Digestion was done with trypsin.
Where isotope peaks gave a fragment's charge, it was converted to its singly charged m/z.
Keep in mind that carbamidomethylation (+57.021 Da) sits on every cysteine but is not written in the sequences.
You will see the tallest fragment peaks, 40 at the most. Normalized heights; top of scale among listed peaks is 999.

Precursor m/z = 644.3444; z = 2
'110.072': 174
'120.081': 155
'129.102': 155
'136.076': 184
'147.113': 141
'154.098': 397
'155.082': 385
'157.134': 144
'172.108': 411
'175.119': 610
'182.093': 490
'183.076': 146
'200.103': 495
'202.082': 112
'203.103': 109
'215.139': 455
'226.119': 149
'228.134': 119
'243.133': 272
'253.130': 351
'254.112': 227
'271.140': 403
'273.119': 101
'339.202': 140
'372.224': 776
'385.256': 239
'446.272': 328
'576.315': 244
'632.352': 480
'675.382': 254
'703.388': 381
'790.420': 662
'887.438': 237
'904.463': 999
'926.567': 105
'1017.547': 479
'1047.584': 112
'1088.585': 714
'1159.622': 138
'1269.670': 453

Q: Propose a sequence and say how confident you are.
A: QAALNSAWSALR (confidence 0.99)

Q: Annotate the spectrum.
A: 904.463 is y8, 1088.585 is y10, 790.420 is y7, 175.119 is y1, 200.103 is b2, 182.093 is b2-H2O, 632.352 is y5, 1017.547 is y9, 172.108 is a2, 271.140 is b3, 703.388 is y6, 253.130 is b3-H2O, 446.272 is y4, 887.438 is y8-NH3, 254.112 is b3-NH3, 183.076 is b2-NH3, 1159.622 is y11, 228.134 is int LN, 202.082 is int NS, 273.119 is int NSA